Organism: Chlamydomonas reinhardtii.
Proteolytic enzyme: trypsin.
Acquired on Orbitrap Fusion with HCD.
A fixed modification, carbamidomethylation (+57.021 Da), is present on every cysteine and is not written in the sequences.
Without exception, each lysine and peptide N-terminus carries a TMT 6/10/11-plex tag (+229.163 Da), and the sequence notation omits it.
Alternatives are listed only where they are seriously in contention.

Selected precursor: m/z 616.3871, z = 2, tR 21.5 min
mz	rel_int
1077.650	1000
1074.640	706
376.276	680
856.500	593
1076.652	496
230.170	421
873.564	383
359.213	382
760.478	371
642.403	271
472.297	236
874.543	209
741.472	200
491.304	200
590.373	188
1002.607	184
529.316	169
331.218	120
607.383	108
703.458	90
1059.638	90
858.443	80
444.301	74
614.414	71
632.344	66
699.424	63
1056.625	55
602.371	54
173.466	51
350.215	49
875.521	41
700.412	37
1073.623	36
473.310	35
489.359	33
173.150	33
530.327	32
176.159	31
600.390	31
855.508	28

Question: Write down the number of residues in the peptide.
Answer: 7 residues in total.

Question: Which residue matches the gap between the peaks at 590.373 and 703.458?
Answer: Peak-to-peak difference 113.085; matches leucine or isoleucine (L/I), residue mass 113.084.

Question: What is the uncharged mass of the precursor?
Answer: The value is 1230.760 Da, the product of (m/z − 1.00728) and 2.

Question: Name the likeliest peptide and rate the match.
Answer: ELGLVDK, probability 99%

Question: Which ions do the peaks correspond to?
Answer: 376.276 y1, 491.304 y2, 590.373 y3, 703.458 y4, 760.478 y5, 873.564 y6, 359.213 b1, 472.297 b2, 529.316 b3, 642.403 b4, 741.472 b5, 856.500 b6, 331.218 a1, 444.301 a2, 607.383 precursor-H2O++, 230.170 whole tag

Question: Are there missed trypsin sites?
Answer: None present.

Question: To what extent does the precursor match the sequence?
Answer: Theoretical m/z 616.3867; mass error +0.6 ppm.

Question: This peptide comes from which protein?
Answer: TRP-like ion channel (CHLRE_10g452950v5, Q0Z852), residues 61 to 67; the same sequence is also encoded elsewhere (other genes: 1).